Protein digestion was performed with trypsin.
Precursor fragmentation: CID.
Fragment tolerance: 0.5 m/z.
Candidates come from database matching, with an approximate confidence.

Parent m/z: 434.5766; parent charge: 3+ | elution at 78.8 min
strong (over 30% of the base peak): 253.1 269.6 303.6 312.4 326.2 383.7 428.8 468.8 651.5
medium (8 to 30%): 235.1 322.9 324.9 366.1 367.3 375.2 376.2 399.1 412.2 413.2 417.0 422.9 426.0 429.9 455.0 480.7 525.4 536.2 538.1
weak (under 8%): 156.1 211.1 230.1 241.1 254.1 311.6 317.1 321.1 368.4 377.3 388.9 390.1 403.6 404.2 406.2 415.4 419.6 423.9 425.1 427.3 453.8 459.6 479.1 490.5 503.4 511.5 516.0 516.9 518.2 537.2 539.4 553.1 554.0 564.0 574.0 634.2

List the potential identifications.
(+229.16)-HNGIDGLIPH
Chance of being right: 0.99
Not ruled out: nothing close

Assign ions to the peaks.
156.1 [y1], 235.1 [y2-H2O], 253.1 [y2], 269.6 [b3++], 326.2 [y6++ or b4++], 366.1 [y3], 383.7 [b5++], 412.2 [b6++], 428.8 [precursor-H2O+++], 525.4 [b8++], 536.2 [y5], 537.2 [y5 isotope], 538.1 [b3], 651.5 [b4 or y6]

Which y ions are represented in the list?
y1, y2, y3 and y5.

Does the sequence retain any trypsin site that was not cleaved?
No missed sites.